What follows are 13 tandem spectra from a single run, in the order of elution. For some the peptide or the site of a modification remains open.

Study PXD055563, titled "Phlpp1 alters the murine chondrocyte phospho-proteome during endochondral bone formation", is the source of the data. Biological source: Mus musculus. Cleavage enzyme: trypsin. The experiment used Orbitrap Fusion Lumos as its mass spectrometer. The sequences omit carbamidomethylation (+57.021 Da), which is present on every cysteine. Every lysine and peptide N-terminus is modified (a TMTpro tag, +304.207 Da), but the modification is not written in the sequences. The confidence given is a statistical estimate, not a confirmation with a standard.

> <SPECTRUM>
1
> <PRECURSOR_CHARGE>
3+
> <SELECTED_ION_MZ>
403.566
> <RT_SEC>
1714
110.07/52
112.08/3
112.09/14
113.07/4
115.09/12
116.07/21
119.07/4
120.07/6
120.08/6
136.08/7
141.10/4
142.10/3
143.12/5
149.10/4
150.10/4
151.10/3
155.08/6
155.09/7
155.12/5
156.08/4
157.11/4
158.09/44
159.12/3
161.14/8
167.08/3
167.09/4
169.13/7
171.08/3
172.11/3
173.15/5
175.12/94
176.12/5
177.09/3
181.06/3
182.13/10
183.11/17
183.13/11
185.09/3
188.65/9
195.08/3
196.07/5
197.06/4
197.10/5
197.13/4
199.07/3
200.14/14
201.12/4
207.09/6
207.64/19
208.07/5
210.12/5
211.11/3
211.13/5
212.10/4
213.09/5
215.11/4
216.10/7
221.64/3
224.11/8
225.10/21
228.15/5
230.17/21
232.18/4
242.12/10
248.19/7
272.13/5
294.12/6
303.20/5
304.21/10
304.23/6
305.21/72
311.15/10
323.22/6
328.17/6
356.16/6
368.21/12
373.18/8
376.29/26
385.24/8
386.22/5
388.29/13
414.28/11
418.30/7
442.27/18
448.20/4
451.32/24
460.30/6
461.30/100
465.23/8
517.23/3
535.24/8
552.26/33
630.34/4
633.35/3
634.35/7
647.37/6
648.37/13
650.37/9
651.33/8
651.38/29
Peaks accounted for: {"y1+": 175.12, "y2+": 328.17, "y3+": 465.23, "y4+": 552.26, "y5+": 651.33, "b2+": 461.30, "y1-H2O+": 157.11, "y1-NH3+": 158.09, "y2-NH3+": 311.15, "y2-NH3++": 156.08, "y3-NH3+": 448.20, "y4-NH3+": 535.24, "a1+": 376.29, "Imm-H": 110.07, "Imm-R-NH3": 112.09, "cleaved tag": 305.21}
Suggested sequence: VGPVSHH[+15.9949]R
Confidence: likely

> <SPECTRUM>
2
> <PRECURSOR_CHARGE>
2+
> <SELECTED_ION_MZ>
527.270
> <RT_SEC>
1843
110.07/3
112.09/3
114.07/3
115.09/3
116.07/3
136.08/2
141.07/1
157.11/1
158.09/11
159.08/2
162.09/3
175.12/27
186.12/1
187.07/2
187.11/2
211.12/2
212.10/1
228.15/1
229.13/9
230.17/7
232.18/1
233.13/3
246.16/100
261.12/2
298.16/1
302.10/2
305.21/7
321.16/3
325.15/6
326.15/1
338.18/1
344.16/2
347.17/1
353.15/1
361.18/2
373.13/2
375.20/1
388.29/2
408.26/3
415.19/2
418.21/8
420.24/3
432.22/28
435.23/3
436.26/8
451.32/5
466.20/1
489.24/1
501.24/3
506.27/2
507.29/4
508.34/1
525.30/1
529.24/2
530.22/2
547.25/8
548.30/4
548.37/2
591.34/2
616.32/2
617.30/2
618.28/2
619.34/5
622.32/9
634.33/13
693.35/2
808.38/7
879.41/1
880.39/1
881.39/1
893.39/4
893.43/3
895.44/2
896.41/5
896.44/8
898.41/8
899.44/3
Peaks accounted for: {"y1+": 175.12, "y2+": 246.16, "y3+": 361.18, "y4+": 432.22, "y5+": 547.25, "y6+": 618.28, "b1+": 436.26, "b2+": 507.29, "b3+": 622.32, "b4+": 693.35, "b5+": 808.38, "b6+": 879.41, "y1-H2O+": 157.11, "y1-NH3+": 158.09, "y2-H2O+": 228.15, "y2-NH3+": 229.13, "y3-NH3+": 344.16, "y4-NH3+": 415.19, "y5-H2O+": 529.24, "y5-NH3+": 530.22, "a1+": 408.26, "internal-AN[+0.9840]-CO": 159.08, "internal-AN[+0.9840]": 187.07, "internal-N[+0.9840]AD": 302.10, "internal-AN[+0.9840]AD": 373.13, "Imm-R-NH3": 112.09, "cleaved tag": 305.21}
Suggested sequence: MAN[+0.9840]ADAR
Confidence: near certain
PTMs: deamidation on N3; Molecular formula: C36[13C]7H73N11[15N]2O15S; Calculated mass: 1052.5245 Da; Matched intensity: 62%; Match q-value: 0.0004

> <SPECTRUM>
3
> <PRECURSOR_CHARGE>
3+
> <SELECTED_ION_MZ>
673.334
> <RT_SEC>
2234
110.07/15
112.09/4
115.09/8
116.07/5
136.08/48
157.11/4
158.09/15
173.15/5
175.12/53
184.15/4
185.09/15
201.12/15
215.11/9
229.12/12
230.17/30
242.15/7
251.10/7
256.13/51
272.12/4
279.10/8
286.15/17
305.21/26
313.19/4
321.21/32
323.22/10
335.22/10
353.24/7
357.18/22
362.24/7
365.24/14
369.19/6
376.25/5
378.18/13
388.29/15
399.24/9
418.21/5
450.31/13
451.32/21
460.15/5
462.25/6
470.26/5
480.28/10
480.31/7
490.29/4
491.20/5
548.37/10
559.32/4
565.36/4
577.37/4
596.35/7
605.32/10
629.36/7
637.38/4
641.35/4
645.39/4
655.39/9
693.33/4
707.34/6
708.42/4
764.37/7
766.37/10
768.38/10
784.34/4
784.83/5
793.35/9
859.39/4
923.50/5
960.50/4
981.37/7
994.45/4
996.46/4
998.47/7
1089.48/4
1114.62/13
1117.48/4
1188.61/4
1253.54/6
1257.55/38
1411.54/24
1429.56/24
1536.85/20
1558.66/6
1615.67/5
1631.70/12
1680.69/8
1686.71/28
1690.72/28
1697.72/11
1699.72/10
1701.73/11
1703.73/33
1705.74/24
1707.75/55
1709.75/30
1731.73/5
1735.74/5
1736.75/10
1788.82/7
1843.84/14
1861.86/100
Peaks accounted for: {"y1+": 451.32, "y2+": 565.36, "y9++": 707.34, "b1+": 362.24, "b2+": 490.29, "b3+": 605.32, "b7+": 1117.48, "b11++": 784.34, "a7+": 1089.48, "Imm-H": 110.07, "cleaved tag": 305.21}
Suggested sequence: GQDMETEAHQNK, carrying a sodium ion in place of a proton (+21.982 Da) at an undetermined site
Confidence: toss-up

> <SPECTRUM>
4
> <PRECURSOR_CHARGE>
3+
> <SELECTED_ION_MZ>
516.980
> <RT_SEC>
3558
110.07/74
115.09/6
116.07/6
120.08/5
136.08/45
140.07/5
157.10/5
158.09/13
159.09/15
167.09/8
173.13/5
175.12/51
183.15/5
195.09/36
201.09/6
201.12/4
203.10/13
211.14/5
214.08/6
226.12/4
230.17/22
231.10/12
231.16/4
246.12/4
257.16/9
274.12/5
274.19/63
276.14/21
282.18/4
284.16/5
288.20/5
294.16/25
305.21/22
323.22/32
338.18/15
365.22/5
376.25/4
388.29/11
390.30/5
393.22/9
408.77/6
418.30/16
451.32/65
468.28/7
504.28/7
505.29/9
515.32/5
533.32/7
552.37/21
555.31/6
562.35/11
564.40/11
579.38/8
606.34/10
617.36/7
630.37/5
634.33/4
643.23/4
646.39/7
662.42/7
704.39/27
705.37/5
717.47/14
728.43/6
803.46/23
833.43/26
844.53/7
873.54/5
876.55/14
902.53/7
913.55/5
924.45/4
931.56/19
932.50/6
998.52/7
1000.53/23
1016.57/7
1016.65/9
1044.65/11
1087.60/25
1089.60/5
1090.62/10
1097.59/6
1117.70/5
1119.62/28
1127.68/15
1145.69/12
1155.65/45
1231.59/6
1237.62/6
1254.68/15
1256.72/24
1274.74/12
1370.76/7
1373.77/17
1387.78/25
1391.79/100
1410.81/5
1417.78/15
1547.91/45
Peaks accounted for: {"y1+": 175.12, "y2+": 274.19, "y4+": 504.28, "y5+": 617.36, "y6+": 704.39, "y7+": 803.46, "y8+": 902.53, "y9+": 1016.57, "y10+": 1087.60, "b1++": 231.16, "b3+": 646.39, "b5+": 844.53, "b6+": 931.56, "b7+": 1044.65, "b8+": 1145.69, "b9+": 1274.74, "y1-NH3+": 158.09, "y2-NH3+": 257.16, "b2-NH3+": 515.32, "b4-NH3+": 728.43, "b6-H2O+": 913.55, "b8-H2O+": 1127.68, "b9-H2O+": 1256.72, "a7+": 1016.65, "a8+": 1117.70, "parent+": 1547.91, "cleaved tag": 305.21}
Suggested sequence: RANVVSLTEVR picked at isotope +1
Confidence: near certain
PTMs: only the fixed ones; Molecular formula: C60[13C]7H119N19[15N]2O20; Calculated mass: 1546.9116 Da; Matched intensity: 30%; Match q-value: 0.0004

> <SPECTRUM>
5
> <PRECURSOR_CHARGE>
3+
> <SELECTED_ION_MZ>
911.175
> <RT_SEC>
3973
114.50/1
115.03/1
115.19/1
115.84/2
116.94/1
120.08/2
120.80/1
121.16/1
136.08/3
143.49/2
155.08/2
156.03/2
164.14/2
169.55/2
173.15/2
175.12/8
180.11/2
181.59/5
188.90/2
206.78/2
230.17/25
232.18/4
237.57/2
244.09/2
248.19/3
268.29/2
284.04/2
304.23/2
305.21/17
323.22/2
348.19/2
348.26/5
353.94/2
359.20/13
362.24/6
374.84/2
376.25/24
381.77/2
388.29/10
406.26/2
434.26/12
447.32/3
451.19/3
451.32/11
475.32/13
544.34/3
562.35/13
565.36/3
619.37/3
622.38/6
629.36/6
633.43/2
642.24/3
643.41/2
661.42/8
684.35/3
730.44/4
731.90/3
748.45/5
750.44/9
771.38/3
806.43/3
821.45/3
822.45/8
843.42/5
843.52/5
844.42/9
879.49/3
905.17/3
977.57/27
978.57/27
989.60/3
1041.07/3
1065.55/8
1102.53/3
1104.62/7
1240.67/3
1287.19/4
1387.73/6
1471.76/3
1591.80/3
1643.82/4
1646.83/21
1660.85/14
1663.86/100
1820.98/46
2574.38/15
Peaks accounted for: {"y1+": 451.32, "y2+": 565.36, "y3+": 622.38, "y5+": 750.44, "y6+": 879.49, "y8+": 1065.55, "b1+": 376.25, "b2+": 475.32, "b3+": 562.35, "b4+": 661.42, "b5+": 748.45, "b7+": 989.60, "b8+": 1104.62, "b3-H2O+": 544.34, "b4-H2O+": 643.41, "b5-H2O+": 730.44, "b6-H2O+": 843.52, "a1+": 348.26, "a2+": 447.32, "a4+": 633.43, "parent-NH3+++": 905.17, "internal-KEG": 619.37, "cleaved tag": 305.21}
Suggested sequence: AVSVSIQDKEGEEGAGNK picked at isotope +1
Confidence: near certain
PTMs: only the fixed ones; Molecular formula: C98[13C]21H199N25[15N]6O40; Calculated mass: 2729.5017 Da; Matched intensity: 26%; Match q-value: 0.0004

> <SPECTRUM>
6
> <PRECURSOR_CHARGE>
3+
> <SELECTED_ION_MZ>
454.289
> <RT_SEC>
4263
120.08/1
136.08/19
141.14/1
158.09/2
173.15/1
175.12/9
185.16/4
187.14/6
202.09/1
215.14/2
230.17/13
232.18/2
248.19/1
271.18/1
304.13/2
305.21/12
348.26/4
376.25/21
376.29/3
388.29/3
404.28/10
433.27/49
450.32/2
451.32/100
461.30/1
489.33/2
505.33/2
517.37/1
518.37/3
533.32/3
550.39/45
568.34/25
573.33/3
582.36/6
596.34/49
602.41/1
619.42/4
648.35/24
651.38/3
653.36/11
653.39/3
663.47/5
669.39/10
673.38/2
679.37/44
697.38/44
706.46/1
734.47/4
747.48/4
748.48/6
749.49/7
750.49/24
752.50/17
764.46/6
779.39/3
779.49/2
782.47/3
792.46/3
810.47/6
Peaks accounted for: {"y1+": 451.32, "y2+": 550.39, "y3+": 663.47, "b1+": 376.25, "b3+": 596.34, "b4+": 697.38, "b5+": 810.47, "b4-H2O+": 679.37, "b5-H2O+": 792.46, "a1+": 348.26, "a3+": 568.34, "a4+": 669.39, "a5+": 782.47, "internal-TI-CO": 187.14, "internal-TI": 215.14, "Imm-Y": 136.08, "cleaved tag": 305.21}
Suggested sequence: AYGTIVK picked at isotope +1
Confidence: very likely
PTMs: only the fixed ones; Molecular formula: C51[13C]14H108N10[15N]4O16; Calculated mass: 1358.8419 Da; Matched intensity: 62%; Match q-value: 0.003

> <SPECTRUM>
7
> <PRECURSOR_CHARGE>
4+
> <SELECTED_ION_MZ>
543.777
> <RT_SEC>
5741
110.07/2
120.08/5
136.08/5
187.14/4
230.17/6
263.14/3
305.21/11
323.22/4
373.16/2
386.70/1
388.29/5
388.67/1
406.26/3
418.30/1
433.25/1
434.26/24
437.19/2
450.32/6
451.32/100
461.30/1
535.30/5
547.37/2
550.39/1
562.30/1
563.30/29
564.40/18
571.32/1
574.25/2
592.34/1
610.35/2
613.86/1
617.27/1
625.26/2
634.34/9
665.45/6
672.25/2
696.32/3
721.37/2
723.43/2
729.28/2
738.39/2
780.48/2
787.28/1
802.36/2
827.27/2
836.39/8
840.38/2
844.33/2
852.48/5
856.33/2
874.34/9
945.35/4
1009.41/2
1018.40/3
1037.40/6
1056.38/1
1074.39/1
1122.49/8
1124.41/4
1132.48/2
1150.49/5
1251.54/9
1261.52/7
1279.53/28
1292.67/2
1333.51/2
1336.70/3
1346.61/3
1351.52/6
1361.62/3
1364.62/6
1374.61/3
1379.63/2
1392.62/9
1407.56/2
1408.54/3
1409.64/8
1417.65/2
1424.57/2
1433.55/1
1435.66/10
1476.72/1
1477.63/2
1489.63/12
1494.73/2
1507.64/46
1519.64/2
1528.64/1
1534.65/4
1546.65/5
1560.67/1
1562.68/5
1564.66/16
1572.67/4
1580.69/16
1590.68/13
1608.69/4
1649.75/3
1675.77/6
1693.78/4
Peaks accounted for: {"y1+": 451.32, "y2+": 564.40, "y3+": 665.45, "y4+": 780.48, "b1+": 434.26, "b2+": 563.30, "b3+": 634.34, "b4+": 721.37, "b5+": 874.34, "b6+": 1037.40, "b7+": 1150.49, "b8+": 1279.53, "b9+": 1392.62, "b10+": 1507.64, "b11+": 1608.69, "b5-H2O+": 856.33, "b7-H2O+": 1132.48, "b8-H2O+": 1261.52, "b9-H2O+": 1374.61, "b10-H2O+": 1489.63, "b11-H2O+": 1590.68, "a1+": 406.26, "a2+": 535.30, "a6+": 1009.41, "a7+": 1122.49, "a8+": 1251.54, "a9+": 1364.62, "a11+": 1580.69, "Imm-Y": 136.08, "cleaved tag": 305.21}
Suggested sequence: EEASDYLELDTIK + a calcium ion in place of two protons (+37.947 Da) (site open)
Confidence: very likely

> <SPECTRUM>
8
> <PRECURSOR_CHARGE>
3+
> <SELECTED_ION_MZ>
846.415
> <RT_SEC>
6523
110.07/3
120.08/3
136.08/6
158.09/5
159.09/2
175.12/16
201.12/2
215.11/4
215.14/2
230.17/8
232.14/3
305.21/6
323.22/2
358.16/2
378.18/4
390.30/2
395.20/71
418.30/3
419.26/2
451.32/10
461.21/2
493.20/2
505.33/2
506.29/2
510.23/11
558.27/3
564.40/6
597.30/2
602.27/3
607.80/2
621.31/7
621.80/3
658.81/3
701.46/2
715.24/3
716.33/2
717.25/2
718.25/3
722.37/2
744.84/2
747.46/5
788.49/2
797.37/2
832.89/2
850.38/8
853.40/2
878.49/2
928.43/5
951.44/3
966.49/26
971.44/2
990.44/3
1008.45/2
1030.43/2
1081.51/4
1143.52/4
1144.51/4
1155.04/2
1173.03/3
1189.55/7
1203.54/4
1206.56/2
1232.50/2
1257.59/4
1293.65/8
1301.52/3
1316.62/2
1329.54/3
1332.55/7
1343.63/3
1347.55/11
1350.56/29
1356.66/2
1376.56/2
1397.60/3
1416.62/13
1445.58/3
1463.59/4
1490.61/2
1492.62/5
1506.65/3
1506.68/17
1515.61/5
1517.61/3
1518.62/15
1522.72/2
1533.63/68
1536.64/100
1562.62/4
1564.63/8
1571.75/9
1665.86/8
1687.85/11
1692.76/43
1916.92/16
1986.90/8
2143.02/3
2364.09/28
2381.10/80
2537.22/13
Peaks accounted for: no assignments
Suggested sequence: no peptide assigned

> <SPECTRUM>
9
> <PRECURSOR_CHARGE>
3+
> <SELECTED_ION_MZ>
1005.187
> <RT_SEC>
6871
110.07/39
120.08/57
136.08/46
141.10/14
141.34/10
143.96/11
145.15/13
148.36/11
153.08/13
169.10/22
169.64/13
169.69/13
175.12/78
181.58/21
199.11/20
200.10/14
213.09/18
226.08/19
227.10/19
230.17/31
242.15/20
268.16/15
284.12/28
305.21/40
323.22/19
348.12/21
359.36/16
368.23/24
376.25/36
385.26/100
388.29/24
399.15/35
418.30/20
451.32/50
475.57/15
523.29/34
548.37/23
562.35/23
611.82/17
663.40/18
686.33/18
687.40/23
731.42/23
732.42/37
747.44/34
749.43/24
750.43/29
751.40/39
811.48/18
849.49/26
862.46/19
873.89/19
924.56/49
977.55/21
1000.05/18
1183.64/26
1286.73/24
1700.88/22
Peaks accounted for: {"y1+": 175.12, "y3+": 385.26, "y7+": 811.48, "y8+": 924.56, "b1+": 376.25, "b2+": 523.29, "b4+": 751.40, "y3-NH3+": 368.23, "b4-CH4SO+": 687.40, "Imm-F": 120.08, "cleaved tag": 305.21}
Suggested sequence: AM[+15.9949]IDSGASGNFIDQDFVIQNAIPLR picked at isotope +1
Confidence: very likely
PTMs: oxidation on M2; Molecular formula: C126[13C]7H211N33[15N]2O42S; Calculated mass: 3011.5347 Da; Matched intensity: 33%; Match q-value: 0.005

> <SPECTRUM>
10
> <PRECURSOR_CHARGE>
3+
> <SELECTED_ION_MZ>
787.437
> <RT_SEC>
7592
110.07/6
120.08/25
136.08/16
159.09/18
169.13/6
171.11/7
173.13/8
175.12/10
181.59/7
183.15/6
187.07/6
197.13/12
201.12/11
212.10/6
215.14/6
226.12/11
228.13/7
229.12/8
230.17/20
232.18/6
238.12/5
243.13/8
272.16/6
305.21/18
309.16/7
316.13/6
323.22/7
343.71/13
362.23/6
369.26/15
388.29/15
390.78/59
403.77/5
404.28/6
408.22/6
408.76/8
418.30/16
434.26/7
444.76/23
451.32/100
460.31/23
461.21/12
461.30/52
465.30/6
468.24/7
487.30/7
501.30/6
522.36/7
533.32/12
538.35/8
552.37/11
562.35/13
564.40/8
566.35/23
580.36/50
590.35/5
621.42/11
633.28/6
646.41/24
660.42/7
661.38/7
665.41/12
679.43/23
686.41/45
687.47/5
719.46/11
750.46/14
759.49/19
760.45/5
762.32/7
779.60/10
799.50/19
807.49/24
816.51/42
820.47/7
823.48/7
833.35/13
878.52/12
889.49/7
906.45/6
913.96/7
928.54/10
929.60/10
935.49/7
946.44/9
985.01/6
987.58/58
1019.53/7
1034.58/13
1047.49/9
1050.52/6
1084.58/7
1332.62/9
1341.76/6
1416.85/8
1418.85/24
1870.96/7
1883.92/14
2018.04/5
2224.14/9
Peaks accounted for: {"y1+": 175.12, "y5+": 633.28, "y6+": 762.32, "y7+": 833.35, "y8+": 946.44, "y9+": 1047.49, "y12+": 1332.62, "b1+": 434.26, "b2+": 533.32, "b3+": 646.41, "b4+": 759.49, "b5+": 816.51, "b6+": 929.60, "cleaved tag": 305.21}
Suggested sequence: EVLLGIVGDLTIAESNCPR
Confidence: very likely
PTMs: only the fixed ones; Molecular formula: C96[13C]7H175N25[15N]2O33S; Calculated mass: 2359.2742 Da; Matched intensity: 14%; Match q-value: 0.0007

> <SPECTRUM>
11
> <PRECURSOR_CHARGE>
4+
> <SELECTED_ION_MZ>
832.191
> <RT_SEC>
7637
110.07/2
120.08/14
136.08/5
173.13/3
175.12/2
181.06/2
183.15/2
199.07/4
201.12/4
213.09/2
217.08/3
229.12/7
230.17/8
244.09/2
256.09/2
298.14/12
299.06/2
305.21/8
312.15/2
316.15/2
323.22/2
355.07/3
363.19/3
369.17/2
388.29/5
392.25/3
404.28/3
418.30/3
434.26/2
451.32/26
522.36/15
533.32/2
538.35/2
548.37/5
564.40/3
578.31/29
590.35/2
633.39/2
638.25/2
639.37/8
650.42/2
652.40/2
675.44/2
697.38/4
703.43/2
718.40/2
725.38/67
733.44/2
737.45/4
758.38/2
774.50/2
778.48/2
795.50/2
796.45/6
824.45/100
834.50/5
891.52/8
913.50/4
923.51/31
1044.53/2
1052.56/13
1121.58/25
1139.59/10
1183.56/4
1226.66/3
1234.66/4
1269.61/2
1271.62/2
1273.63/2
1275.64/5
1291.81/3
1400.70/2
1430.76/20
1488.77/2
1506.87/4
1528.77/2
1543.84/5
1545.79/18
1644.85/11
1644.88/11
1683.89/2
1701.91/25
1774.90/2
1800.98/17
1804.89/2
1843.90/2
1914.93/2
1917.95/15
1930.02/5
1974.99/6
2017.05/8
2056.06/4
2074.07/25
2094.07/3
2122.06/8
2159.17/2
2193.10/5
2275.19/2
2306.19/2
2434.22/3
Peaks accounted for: no assignments
Suggested sequence: no reliable match

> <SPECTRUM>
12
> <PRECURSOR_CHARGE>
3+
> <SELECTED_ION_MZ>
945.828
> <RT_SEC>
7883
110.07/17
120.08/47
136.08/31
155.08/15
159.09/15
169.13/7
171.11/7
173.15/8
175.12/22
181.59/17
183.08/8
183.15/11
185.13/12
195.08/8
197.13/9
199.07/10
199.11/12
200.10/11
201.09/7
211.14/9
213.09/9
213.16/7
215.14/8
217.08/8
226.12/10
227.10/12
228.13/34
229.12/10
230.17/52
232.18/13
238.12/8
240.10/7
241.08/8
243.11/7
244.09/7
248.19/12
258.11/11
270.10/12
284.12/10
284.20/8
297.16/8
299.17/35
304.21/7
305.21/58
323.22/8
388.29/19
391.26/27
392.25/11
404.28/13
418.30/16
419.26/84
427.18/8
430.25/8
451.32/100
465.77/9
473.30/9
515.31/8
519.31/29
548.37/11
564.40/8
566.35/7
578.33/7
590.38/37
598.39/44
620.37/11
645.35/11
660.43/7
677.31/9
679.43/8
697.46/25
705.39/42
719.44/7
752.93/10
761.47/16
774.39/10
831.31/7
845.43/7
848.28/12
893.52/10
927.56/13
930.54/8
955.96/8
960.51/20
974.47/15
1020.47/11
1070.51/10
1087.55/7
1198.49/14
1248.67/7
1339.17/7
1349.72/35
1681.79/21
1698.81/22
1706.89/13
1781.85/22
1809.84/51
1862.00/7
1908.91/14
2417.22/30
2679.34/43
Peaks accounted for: {"y1+": 451.32, "y2+": 598.39, "y3+": 697.46, "y5+": 927.56, "y13+": 1862.00, "y18+": 2417.22, "b1+": 419.26, "b3+": 645.35, "b4+": 774.39, "b5+": 845.43, "b6+": 974.47, "b7+": 1087.55, "b12+": 1681.79, "b13+": 1809.84, "b14+": 1908.91, "a1+": 391.26, "a13+": 1781.85, "internal-PEEA": 427.18, "Imm-F": 120.08, "cleaved tag": 305.21}
Suggested sequence: NPEEAELEDTLNQVMVVFK with a sodium ion in place of a proton (+21.982 Da); the site is not settled
Confidence: very likely

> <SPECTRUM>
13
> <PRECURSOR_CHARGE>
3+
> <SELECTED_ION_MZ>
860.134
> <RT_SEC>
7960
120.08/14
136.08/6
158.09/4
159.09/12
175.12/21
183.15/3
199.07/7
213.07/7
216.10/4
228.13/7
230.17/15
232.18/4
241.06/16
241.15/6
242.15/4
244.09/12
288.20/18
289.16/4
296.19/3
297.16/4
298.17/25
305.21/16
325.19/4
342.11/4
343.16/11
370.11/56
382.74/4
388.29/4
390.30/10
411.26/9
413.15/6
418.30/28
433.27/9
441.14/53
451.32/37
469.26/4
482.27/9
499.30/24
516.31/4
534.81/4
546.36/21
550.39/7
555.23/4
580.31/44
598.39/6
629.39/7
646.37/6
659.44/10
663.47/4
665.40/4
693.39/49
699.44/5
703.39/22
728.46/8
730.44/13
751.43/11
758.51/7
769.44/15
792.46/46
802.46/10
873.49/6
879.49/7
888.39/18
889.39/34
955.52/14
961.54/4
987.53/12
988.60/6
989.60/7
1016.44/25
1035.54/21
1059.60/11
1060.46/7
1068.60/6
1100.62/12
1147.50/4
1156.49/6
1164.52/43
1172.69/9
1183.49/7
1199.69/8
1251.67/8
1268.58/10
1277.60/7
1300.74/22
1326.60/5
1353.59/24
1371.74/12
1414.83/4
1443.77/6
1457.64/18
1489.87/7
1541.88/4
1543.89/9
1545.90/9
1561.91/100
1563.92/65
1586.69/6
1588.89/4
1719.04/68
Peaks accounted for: {"y1+": 175.12, "y2+": 289.16, "y4+": 499.30, "y5+": 646.37, "y6+": 703.39, "y7+": 802.46, "y8+": 873.49, "y9+": 987.53, "y10+": 1100.62, "y11+": 1199.69, "y13+": 1371.74, "b2+": 433.27, "b3+": 580.31, "b4+": 693.39, "b5+": 792.46, "b7+": 1035.54, "y1-NH3+": 158.09, "y4-NH3+": 482.27, "b3-CH4SO+": 516.31, "b4-CH4SO+": 629.39, "b5-CH4SO+": 728.46, "a4+": 665.40, "internal-VAG": 228.13, "internal-AGD": 244.09, "internal-PLN": 325.19, "internal-VQD": 343.16, "Imm-F": 120.08, "cleaved tag": 305.21}
Suggested sequence: GAM[+15.9949]LVQDVAGDVLNAVGFPLNR picked at isotope +2
Confidence: near certain
PTMs: oxidation on M3; Molecular formula: C107[13C]7H187N29[15N]2O34S; Calculated mass: 2575.3753 Da; Matched intensity: 28%; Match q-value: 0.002